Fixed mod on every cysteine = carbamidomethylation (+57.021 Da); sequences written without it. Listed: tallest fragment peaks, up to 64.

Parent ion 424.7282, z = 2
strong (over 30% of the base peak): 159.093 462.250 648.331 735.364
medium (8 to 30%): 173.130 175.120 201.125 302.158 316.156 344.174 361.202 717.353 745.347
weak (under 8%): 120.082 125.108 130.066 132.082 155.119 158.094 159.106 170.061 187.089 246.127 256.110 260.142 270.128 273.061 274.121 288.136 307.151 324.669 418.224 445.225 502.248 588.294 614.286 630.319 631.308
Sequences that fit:
  LSWTWR: very high
Molecular formula: C41H57N11O9
Monoisotopic mass: 847.4341 Da
Mass error: +9.2 ppm
Explained intensity: 87%
Cleavages seen: 5 of 5
Taxon: Homo sapiens
Measured neutral mass: 847.442 Da
What each peak is:
m/z 175.120: y1
m/z 361.202: y2
m/z 462.250: y3
m/z 648.331: y4
m/z 324.669: y4 2+
m/z 735.364: y5
m/z 201.125: b2
m/z 158.094: y1-NH3
m/z 344.174: y2-NH3
m/z 445.225: y3-NH3
m/z 630.319: y4-H2O
m/z 631.308: y4-NH3
m/z 316.156: y4-NH3 2+
m/z 717.353: y5-H2O
m/z 173.130: a2
m/z 246.127: int. SW-CO
m/z 256.110: int. SW-H2O
m/z 260.142: int. WT-CO
m/z 270.128: int. WT-H2O
m/z 274.121: int. SW
m/z 288.136: int. WT
m/z 159.093: immonium W

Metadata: Species: Homo sapiens. Cleaved with trypsin. The peptide ions were fragmented by HCD.